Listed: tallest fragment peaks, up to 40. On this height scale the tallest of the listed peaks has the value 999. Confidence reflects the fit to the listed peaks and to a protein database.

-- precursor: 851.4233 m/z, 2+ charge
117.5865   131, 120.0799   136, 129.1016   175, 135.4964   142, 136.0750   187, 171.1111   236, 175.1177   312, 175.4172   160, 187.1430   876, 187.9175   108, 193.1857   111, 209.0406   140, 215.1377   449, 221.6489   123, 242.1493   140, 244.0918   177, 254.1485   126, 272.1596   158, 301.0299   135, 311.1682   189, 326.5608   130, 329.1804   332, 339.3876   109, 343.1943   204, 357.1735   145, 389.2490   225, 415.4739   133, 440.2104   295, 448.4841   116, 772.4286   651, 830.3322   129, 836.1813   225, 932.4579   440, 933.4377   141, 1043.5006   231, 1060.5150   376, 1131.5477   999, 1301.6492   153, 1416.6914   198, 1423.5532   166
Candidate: TIADGIAQC[+57.0215]PNTALTR, probability 90%
Elemental formula: C70H120N22O25S; Calculated monoisotopic mass: 1700.8516 Da; Precursor mass error: -11.5 ppm; Bond coverage: 9 of 15; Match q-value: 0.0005; Protein match: Transcriptional regulator, NifA subfamily, Fis Family (NITMOv2_4144, A0A0K2GHW8); Species: Nitrospira moscoviensis
Assignments: 1131.5477 -> y10 | 187.1430 -> a2 | 772.4286 -> y7 | 215.1377 -> b2 | 932.4579 -> y8 | 1060.5150 -> y9 | 175.1177 -> y1 | 440.2104 -> b5-H2O | 171.1111 -> internal GI | 1043.5006 -> y9-NH3 | 389.2490 -> y3 | 1416.6914 -> y13 | 244.0918 -> internal ADG | 1301.6492 -> y12 | 357.1735 -> internal IADG | 242.1493 -> internal GIA

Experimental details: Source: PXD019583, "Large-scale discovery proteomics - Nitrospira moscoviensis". Source organism: Nitrospira moscoviensis. Sample details: run type: fraction series; strain: M-1; genome: NZ_CP011801.1; material: cells; medium: NOB mineral salts medium with nitrite; setting: membrane bioreactor, steady state; extract: soluble protein fraction, high pH reversed-phase fractionated; fraction: high pH fraction 4. The proteins were cleaved with trypsin. Tandem mass spectra were obtained on Q Exactive.